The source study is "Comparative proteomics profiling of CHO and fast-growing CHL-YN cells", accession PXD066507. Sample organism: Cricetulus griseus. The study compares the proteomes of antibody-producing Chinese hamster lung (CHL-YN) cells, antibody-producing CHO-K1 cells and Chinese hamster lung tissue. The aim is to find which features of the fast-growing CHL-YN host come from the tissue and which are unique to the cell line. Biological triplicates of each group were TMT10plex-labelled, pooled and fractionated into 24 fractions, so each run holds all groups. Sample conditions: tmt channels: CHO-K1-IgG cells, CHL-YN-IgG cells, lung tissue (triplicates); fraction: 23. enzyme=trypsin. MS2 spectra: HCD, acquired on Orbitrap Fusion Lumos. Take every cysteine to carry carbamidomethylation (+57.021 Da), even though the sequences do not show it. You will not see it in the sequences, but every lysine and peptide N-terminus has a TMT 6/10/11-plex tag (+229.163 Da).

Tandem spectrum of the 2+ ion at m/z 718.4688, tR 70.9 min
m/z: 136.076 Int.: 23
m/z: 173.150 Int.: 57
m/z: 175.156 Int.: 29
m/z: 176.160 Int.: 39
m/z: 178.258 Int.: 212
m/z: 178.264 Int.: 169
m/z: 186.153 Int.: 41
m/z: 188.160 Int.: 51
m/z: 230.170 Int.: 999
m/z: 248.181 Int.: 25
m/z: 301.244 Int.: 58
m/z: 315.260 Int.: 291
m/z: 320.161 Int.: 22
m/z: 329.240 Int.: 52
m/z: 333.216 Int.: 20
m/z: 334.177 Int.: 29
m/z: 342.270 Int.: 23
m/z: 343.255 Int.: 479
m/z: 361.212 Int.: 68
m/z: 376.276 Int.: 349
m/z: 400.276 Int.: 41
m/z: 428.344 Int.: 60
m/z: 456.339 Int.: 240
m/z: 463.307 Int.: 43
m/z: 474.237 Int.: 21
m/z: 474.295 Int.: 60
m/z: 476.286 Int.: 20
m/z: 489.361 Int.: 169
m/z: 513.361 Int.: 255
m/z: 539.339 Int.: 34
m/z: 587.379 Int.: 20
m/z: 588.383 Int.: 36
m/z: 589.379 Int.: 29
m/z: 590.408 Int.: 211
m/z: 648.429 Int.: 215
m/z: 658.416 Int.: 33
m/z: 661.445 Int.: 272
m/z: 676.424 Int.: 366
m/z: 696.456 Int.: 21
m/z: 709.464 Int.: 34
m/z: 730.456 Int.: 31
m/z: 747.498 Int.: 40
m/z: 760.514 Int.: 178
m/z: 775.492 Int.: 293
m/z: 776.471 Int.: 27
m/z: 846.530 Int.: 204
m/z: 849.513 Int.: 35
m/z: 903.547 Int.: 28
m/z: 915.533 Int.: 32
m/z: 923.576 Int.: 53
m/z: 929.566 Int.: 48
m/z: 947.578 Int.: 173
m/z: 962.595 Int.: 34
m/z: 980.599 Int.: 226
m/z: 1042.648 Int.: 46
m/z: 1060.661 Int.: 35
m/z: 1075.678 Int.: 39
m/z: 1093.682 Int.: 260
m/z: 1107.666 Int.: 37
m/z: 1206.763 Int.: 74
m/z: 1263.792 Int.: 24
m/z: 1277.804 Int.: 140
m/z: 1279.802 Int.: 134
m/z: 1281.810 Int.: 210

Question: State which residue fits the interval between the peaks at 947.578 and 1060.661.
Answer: The residue matching the gap of 113.083 is leucine or isoleucine (L/I), residue mass 113.084.

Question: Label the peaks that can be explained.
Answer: y(1) (376.276); y(2) (489.361); y(3) (590.408); y(4) (661.445); y(5) (760.514); y(6) (923.576); y(7) (980.599); y(8) (1093.682); b(1) (343.255); b(2) (456.339); b(3) (513.361); b(4) (676.424); b(5) (775.492); b(6) (846.530); b(7) (947.578); b(8) (1060.661); y(7)-H2O (962.595); y(8)-H2O (1075.678); b(4)-H2O (658.416); b(7)-H2O (929.566); b(8)-H2O (1042.648); a(1) (315.260); a(2) (428.344); a(4) (648.429); a(5) (747.498); prec-H2O++ (709.464); int GYV (320.161); int LGY (334.177); immonium Y (136.076); cleaved tag (230.170)

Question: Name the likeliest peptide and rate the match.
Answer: LLGYVATLK
Match confidence: near certain

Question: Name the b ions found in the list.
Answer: b1, b2, b3, b4, b5, b6, b7 and b8.

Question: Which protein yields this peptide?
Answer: Cold shock domain-containing protein E1 (H671_1g3182, A0A061IHC9), residues 654 to 662 (shared; other genes: 3).